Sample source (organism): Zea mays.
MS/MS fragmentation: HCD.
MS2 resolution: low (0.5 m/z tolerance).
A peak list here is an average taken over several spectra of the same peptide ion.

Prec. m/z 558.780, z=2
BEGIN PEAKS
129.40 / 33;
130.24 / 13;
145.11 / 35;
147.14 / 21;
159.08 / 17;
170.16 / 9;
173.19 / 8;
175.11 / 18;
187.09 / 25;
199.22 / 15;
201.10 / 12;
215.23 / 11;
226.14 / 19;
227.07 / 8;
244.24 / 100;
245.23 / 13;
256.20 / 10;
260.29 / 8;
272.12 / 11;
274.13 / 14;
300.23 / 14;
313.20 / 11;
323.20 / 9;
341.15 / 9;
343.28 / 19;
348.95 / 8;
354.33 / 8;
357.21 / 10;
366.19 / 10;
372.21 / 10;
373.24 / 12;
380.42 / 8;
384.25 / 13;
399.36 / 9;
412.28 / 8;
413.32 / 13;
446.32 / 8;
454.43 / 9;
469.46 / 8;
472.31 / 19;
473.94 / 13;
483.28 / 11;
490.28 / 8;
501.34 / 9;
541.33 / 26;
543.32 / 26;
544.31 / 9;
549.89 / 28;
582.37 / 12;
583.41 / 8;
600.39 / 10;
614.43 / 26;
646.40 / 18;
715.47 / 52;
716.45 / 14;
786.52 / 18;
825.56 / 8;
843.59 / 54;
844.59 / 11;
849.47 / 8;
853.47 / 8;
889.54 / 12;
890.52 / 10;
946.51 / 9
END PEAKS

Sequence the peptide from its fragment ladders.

For the precursor at m/z 558.780 in charge state 2+, the neutral mass is 1115.545 Da.

The y series is read from the C-terminus and starts from water plus a proton (19.018):
y1 147.14: +128.12 = K/Q
y2 244.24: +97.10 = P
y3 343.28: +99.04 = V
y4 472.31: +129.03 = E
y5 543.32: +71.01 = A
y6 614.43: +71.11 = A
y7 715.47: +101.04 = T
y8 786.52: +71.05 = A
y9 843.59: +57.07 = G
Remaining mass between the last y ion and MH+: 272.96 = possibly S + W

In the b series, reading runs from the N-terminus and begins at a proton (1.007):
b2 145.11: +144.10 = possibly G + S
b3 274.13: +129.02 = E

These steps get as far as (144.10 Da)EGATAAEVP(K/Q), leaving the gaps open.

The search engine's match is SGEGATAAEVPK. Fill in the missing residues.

144.10 Da is SG, whose residues add up to 144.053.
The peptide's calculated mass is 1115.546 Da.

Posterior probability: 0.99
Peak labels: 145.11 -> b2, 147.14 -> y1, 244.24 -> y2, 256.20 -> b3-H2O, 274.13 -> b3, 313.20 -> b4-H2O, 343.28 -> y3, 384.25 -> b5-H2O, 472.31 -> y4, 543.32 -> y5, 544.31 -> y5 isotope, 549.89 -> parent-H2O(2+), 614.43 -> y6, 715.47 -> y7, 716.45 -> y7 isotope, 786.52 -> y8, 843.59 -> y9, 844.59 -> y9 isotope